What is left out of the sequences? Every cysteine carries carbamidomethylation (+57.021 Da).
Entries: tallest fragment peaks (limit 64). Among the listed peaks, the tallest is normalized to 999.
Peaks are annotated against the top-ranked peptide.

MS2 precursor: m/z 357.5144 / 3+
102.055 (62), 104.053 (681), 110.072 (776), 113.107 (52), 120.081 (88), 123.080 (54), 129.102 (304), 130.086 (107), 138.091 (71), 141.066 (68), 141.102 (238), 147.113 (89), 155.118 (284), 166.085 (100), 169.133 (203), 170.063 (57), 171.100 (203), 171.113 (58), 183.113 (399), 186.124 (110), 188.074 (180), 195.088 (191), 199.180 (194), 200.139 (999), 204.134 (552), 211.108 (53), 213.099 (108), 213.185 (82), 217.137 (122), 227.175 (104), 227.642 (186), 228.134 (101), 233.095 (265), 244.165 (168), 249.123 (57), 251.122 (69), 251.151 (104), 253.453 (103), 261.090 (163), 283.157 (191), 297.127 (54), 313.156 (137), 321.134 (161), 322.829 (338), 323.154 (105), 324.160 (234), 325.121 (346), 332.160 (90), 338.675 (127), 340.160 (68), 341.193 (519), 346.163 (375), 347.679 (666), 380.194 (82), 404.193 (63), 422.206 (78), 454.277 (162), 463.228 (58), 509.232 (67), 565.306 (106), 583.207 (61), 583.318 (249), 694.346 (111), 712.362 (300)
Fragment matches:
- 102.06: E immonium
- 104.05: M immonium
- 110.07: H immonium
- 129.10: y1-H2O
- 130.09: y1-NH3
- 147.11: y1
- 171.10: y3^2+
- 186.12: y2-H2O
- 195.09: int HG
- 200.14: a2
- 204.13: y2
- 211.11: b2-NH3
- 227.64: y4^2+
- 228.13: b2
- 233.10: int ME-CO
- 251.15: int IH
- 261.09: int ME
- 283.16: y5-H2O^2+
- 341.19: y3
- 347.68: y6-H2O^2+
- 380.19: int EIH
- 422.21: y7^2+
- 454.28: y4
- 509.23: int EEIH
- 565.31: y5-H2O
- 583.32: y5
- 694.35: y6-H2O
- 712.36: y6
Peptide: NLMEEIHGK (confidence 0.99)
Theoretical neutral mass: 1069.5226 Da; Precursor mass error: -1.2 ppm; Share of listed intensity explained: 60%; Bonds covered: 7 of 8; Protein match: C3/C5 convertase (LOC106569366, A0ABM3CUK0); Position in protein: 395-403; Organism: Salmo salar; Observed mass: 1069.521 Da; Stretches of unproven order: N1-L2

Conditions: The material is from Salmo salar. Recorded for this sample: material: blood serum. Proteins were cut into peptides with trypsin. Spectra from Q Exactive, fragmentation method HCD.